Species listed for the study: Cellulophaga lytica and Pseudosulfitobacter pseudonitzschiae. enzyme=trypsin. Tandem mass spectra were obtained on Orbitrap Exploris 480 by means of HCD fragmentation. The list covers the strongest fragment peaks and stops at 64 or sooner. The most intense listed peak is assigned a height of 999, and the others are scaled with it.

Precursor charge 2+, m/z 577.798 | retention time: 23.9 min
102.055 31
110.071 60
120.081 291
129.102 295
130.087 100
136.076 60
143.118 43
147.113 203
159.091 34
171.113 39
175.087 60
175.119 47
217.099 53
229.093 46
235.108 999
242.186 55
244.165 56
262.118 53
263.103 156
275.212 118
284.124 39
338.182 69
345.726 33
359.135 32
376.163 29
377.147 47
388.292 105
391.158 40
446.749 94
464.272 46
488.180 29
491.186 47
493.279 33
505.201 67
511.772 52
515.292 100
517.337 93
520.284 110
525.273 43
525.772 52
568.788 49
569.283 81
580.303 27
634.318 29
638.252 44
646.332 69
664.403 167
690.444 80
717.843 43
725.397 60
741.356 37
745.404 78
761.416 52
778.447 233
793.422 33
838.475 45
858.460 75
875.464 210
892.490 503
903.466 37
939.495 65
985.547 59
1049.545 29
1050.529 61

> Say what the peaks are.
147.113 -> y1, 275.212 -> y2, 388.292 -> y3, 517.337 -> y4, 664.403 -> y5, 778.447 -> y6, 892.490 -> y7, 446.749 -> y7^2, 520.284 -> y8^2, 263.103 -> b2, 377.147 -> b3, 491.186 -> b4, 638.252 -> b5, 129.102 -> y1-H2O, 130.087 -> y1-NH3, 761.416 -> y6-NH3, 875.464 -> y7-NH3, 511.772 -> y8-NH3^2, 359.135 -> b3-H2O, 235.108 -> a2, 568.788 -> prec-H2O^2, 569.283 -> prec-NH3^2, 229.093 -> internal NN, 242.186 -> internal LK, 262.118 -> internal FN, 376.163 -> internal FNN, 505.201 -> internal NNFE, 102.055 -> imm. E, 120.081 -> imm. F

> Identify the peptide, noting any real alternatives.
DFNNFELKK
Probability: 99%